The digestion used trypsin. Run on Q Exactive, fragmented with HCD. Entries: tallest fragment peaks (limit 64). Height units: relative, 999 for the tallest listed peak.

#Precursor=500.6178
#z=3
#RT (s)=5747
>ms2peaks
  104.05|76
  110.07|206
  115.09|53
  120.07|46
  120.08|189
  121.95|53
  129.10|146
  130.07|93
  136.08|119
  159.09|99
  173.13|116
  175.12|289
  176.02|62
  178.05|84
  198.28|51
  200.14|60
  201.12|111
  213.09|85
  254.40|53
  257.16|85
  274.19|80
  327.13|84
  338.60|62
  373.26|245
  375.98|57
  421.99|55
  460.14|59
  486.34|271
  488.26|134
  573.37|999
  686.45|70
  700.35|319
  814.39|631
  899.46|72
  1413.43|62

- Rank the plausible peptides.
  {"MRVTPDNISLVVR": "very strong, 99%"}

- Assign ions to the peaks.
  y1 (175.12); y2 (274.19); y3 (373.26); y4 (486.34); y5 (573.37); b4 (488.26); b6 (700.35); b7 (814.39); y2-NH3 (257.16); internal VT-CO (173.13); internal VT (201.12); internal PD (213.09); internal PDN (327.13); immonium M (104.05)

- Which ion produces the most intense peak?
  The peak at m/z 573.37 is y5: the last 5 residues (SLVVR), charge 1+.

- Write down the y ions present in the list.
  y1, y2, y3, y4 and y5.